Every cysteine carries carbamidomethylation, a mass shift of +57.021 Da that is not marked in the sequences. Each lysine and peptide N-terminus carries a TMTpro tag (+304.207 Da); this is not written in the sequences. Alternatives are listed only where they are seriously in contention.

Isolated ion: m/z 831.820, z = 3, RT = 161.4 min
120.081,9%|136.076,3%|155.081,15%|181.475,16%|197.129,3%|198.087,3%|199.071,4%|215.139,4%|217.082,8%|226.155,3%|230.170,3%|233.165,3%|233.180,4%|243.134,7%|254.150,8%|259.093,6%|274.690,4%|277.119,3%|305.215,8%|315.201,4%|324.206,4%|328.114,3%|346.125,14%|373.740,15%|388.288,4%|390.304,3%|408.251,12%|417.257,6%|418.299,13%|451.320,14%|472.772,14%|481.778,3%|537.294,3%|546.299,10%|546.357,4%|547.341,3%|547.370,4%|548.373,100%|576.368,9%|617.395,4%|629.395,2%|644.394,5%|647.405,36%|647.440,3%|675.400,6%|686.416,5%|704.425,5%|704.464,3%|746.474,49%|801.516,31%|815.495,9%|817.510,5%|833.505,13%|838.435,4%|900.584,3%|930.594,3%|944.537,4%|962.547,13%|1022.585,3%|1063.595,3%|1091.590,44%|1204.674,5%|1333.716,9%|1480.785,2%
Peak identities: 451.32 y1 +K, 548.37 y2 +P, 274.69 y2++, 647.44 y3 +V, 704.46 y4 +G, 801.52 y5 +P, 900.58 y6 +V, 418.30 b1 +L, 576.37 b3 +GT, 647.41 b4 +A, 746.47 b5 +V, 833.51 b6 +S, 962.55 b7 +E, 1091.59 b8 +E, 1204.67 b9 +I, 1333.72 b10 +E, 1480.79 b11 +F, 629.40 b4-H2O, 815.50 b6-H2O, 944.54 b7-H2O, 390.30 a1, 1063.60 a8, 155.08 int(PG), 197.13 int(VP), 199.07 int(SE-H2O), 215.14 int(EI-CO), 217.08 int(SE), 243.13 int(EI), 254.15 int(VPG), 259.09 int(EE), 277.12 int(EF), 328.11 int(SEE-H2O), 346.13 int(SEE), 120.08 F immonium, 305.22 intact tag
ID: LGTAVSEEIEFIVPGVPK (prob. 0.99)
PTMs: only the fixed ones | Calculated monoisotopic mass: 2492.4387 Da | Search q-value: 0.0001 | Taxon: Mus musculus | Neutral mass: 2492.438 Da | Order not fixed by the main ion series: G2-T3

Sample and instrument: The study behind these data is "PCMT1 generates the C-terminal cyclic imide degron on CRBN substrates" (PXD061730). Species listed for the study: Homo sapiens and Mus musculus. Recorded for this sample: run type: fraction series; material: hippocampus; tmt channels: wild type and Crbn knockout mice (4 each); fraction: 14. The digestion used trypsin. Data were collected with HCD fragmentation on Orbitrap Eclipse.